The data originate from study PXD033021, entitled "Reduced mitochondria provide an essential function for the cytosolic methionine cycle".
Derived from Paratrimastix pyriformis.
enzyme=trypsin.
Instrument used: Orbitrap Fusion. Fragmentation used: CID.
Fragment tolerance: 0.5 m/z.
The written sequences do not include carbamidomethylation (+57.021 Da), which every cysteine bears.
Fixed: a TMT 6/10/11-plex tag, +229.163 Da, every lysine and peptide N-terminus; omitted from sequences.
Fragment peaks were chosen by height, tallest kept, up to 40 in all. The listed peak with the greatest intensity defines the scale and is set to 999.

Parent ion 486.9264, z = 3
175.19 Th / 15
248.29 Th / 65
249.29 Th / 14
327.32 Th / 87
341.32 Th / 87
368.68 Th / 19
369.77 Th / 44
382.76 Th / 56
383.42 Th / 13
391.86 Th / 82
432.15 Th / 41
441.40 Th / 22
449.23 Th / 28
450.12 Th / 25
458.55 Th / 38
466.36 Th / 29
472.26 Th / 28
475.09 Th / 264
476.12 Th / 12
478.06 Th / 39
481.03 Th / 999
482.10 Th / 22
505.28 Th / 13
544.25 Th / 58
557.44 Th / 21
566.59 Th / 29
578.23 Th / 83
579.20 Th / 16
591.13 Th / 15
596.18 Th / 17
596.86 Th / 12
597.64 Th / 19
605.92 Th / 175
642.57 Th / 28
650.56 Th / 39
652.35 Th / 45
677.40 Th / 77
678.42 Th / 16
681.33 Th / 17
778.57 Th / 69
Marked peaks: b4++ (341.32) | b5-H2O++ (382.76) | b5++ (391.86) | b6++ (441.40) | y7-H2O++ (449.23) | y7++ (458.55) | precursor-H2O+++ (481.03) | b3 (544.25) | y4 (578.23) | y4 isotope (579.20) | y5 (677.40) | y5 isotope (678.42) | y6 (778.57)
Best match: AQDHTVQQFR [98%]
Modified residues: only the fixed ones
Theoretical neutral mass: 1457.7578 Da
Share of listed intensity explained: 59%
Cleavages seen: 4 of 9
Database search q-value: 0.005
From protein: Transcriptional repressor protein-related (PAPYR_7860, A0ABQ8UC19)
Residues: 724-733
Species: Paratrimastix pyriformis
Residues the ladder does not order: A1-D3, Q7-R10